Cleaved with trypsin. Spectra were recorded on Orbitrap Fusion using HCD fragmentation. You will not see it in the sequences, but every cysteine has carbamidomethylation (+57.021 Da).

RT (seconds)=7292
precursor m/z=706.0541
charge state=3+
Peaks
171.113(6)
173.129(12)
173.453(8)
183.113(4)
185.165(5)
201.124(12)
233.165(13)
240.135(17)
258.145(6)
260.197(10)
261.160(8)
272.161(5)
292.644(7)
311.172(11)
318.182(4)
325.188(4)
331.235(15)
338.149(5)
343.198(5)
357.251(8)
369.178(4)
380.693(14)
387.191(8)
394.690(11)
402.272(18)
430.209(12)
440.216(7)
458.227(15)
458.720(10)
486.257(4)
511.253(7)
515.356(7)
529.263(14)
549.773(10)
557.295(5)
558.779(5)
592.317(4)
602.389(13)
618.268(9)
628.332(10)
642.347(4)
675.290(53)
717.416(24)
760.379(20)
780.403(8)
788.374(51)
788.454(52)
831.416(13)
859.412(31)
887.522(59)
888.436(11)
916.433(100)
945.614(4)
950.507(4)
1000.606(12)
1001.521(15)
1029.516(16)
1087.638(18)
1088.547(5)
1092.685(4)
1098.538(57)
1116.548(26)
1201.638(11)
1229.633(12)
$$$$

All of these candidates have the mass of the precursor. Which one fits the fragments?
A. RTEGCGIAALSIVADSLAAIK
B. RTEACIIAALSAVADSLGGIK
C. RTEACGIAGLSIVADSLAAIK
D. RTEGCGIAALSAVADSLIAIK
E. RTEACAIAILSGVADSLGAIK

Selected: C, RTEACGIAGLSIVADSLAAIK. Matched b and y ions stand at 17 for A, 4 for B, 23 for C, 10 for D and 5 for E.

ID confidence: 99%
Peak assignments:
171.113  GI internal
173.129  LS-CO internal
183.113  LS-H2O internal
201.124  LS internal
240.135  GLS-H2O internal
258.145  GLS internal
260.197  y2
272.161  SLA internal
331.235  y3
338.149  b6++
343.198  SLAA internal
387.191  ADSL internal
394.690  b7++
402.272  y4
430.209  b8++
458.720  b9++
515.356  y5
549.773  b11-H2O++
558.779  b11++
602.389  y6
618.268  b5
675.290  b6
717.416  y7
760.379  a7
788.374  b7
788.454  y8
831.416  a8
859.412  b8
887.522  y9
888.436  a9
916.433  b9
1000.606  y10
1001.521  a10
1029.516  b10
1087.638  y11
1088.547  a11
1098.538  b11-H2O
1116.548  b11
1201.638  a12
1229.633  b12
Probable co-eluting peptide: FGIFAYLLKPIK (2+), giving b3 318.182, y3 357.251, y8 945.614, y9 1092.685